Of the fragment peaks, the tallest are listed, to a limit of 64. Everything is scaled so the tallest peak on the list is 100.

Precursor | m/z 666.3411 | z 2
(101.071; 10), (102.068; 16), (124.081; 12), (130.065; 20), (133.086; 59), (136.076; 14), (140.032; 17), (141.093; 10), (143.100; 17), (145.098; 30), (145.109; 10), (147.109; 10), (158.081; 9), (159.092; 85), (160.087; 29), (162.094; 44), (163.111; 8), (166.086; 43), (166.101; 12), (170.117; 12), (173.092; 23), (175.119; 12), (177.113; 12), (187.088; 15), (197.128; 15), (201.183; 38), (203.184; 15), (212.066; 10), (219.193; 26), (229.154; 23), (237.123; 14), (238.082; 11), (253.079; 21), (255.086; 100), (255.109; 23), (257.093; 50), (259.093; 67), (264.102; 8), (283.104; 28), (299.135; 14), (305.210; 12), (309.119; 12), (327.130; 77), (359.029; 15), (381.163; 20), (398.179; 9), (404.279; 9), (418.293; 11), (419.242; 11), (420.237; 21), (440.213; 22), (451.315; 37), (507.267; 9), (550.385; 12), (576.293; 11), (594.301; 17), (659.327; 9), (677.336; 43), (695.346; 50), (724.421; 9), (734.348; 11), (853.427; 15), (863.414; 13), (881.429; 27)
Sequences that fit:
1. (+304.21)-DSSTWLTAF (99%)
Monoisotopic mass: 1330.6712 Da; Precursor mass error: -2.7 ppm; Intensity explained: 25%; Bond coverage: 7 of 8; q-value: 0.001; Source protein: Complement C4-A (C4A, P0C0L4); Protein's organism: Homo sapiens; Measured neutral mass: 1330.668 Da; Peptide ends: one end was not made by the enzyme; Order not shown by the fragments: L6-T7
Assignments: imm(W) 159.092 | b4 695.346 | b4-H2O 677.336 | y1 166.086 | b5 881.429 | b1 420.237 | b3 594.301 | a5 853.427 | y2 237.123 | b5-H2O 863.414 | intact tag 305.210 | b3-H2O 576.293 | b2 507.267

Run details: Sample: Homo sapiens. Experimental condition: material: uterosacral ligament connective tissue. The enzyme used for digestion was trypsin. Instrument for these spectra: Q Exactive.